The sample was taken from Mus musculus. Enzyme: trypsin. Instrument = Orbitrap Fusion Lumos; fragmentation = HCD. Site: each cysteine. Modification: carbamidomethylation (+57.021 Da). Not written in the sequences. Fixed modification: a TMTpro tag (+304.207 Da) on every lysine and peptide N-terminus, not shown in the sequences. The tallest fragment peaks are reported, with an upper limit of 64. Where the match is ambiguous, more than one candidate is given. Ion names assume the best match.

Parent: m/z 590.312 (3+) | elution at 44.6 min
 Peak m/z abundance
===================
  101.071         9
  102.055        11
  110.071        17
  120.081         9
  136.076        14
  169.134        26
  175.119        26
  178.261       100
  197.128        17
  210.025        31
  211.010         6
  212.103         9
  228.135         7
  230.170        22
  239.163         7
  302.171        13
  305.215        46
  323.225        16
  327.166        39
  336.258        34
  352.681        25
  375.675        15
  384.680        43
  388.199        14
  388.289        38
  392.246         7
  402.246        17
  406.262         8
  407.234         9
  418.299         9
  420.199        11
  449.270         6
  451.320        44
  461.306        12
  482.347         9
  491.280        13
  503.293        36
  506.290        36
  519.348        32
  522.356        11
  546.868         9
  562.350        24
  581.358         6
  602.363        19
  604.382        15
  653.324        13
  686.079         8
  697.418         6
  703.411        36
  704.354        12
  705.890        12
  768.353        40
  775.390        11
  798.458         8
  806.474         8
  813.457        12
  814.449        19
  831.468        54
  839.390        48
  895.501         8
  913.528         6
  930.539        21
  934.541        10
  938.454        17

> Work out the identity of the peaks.
175.119 = y1 +R, 402.246 = y4 +GGL, 503.293 = y5 +T, 602.363 = y6 +V, 703.411 = y7 +T, 831.468 = y8 +Q, 930.539 = y9 +V, 392.246 = b1 +S, 449.270 = b2 +G, 506.290 = b3 +G, 653.324 = b4 +M[+15.9949], 768.353 = b5 +D, 839.390 = b6 +A, 938.454 = b7 +V, 813.457 = y8-H2O, 814.449 = y8-NH3, 407.234 = y8-H2O^2, 704.354 = b5-CH4SO, 775.390 = b6-CH4SO, 228.135 = internal GGL, 302.171 = internal TVT, 101.071 = imm Q, 305.215 = tag ion

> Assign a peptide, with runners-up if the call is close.
  SGGM[+15.9949]DAVQTVTGGLR (confident)

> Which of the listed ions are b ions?
b1, b2, b3, b4, b5, b6 and b7.

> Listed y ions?
y1, y4, y5, y6, y7, y8 and y9.

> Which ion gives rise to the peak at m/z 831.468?
The peak at m/z 831.468 belongs to y8, i.e. the last 8 residues (QTVTGGLR), charge 1+.